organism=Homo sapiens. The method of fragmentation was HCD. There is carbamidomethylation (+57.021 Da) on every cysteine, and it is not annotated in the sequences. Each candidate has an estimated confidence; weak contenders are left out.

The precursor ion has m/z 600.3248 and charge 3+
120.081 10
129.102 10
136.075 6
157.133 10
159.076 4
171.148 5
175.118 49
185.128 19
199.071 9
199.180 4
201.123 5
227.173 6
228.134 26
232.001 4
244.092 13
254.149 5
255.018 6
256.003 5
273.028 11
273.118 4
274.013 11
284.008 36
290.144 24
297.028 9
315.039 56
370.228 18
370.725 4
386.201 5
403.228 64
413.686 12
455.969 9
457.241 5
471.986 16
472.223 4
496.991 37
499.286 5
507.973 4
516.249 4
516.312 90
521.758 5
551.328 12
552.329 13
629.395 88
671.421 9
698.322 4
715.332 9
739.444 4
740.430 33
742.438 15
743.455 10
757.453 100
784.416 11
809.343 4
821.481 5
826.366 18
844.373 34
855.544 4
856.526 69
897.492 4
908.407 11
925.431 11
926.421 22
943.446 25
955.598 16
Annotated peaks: y1 175.12, y2 290.14, y3 403.23, y4 516.31, y5 629.40, y6 757.45, y7 856.53, y8 955.60, b2 185.13, b5 457.24, b8 715.33, b9 844.37, b10 943.45, y2-NH3 273.12, y3-NH3 386.20, y4-NH3 499.29, y6-H2O 739.44, y6-NH3 740.43, y6-H2O(2+) 370.23, b3-H2O 254.15, b9-H2O 826.37, b10-H2O 925.43, b10-NH3 926.42, a2 157.13, int(AS) 159.08, int(LL-CO) 199.18, int(LL) 227.17, int(VQ) 228.13
Best hit: LASANGNSEVVQLLLDR, probability 99%
Monoisotopic mass: 1797.9585 Da; Precursor neutral mass: 1797.953 Da; Stretches of unproven order: L1-A2, S3-N5, G6-S8